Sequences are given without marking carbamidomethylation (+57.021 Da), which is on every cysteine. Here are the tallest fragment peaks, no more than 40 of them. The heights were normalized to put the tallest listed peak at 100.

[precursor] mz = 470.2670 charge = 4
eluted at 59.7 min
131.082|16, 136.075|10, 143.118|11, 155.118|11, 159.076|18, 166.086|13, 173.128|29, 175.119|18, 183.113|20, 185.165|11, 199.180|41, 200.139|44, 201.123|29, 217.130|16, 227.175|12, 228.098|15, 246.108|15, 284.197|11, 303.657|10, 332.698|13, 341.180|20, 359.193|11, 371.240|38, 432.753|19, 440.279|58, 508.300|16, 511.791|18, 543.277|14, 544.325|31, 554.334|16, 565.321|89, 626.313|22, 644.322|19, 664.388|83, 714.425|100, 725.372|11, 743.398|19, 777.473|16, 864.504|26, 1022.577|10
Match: AKDIDTVISASIVGHPVR (firm)
Modifications: none | Monoisotopic mass: 1877.0371 Da | Mass error: +1.0 ppm | Intensity explained: 62% | Bond coverage: 12 of 17 | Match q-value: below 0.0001 | From protein: Probable nitronate monooxygenase (fabK, A0AAX1K2D7) | Position in protein: 213-230 | Species: Streptococcus mutans
Fragment matches: [(131.082, "int SA-CO"), (159.076, "int SA"), (173.128, "int TV-CO"), (175.119, "y1"), (183.113, "b2-NH3"), (200.139, "b2"), (201.123, "int TV"), (228.098, "int SAS-H2O"), (246.108, "int SAS"), (332.698, "y6++"), (359.193, "int ISAS"), (371.240, "y3"), (432.753, "y8++"), (508.300, "y4"), (511.791, "y10++"), (543.277, "b5"), (565.321, "y5"), (626.313, "b6-H2O"), (644.322, "b6"), (664.388, "y6"), (743.398, "b7"), (777.473, "y7"), (864.504, "y8"), (1022.577, "y10")]

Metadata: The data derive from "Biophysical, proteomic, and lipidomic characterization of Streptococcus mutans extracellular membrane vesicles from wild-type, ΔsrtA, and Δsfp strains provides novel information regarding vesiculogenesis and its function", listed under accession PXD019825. The biological material was derived from Streptococcus mutans serotype C. Sample details: material: cytoplasmic membrane; medium: Terleckyj defined medium; genotype: wild type. Cleavage enzyme: trypsin. Measurements were performed with Q Exactive HF as the instrument.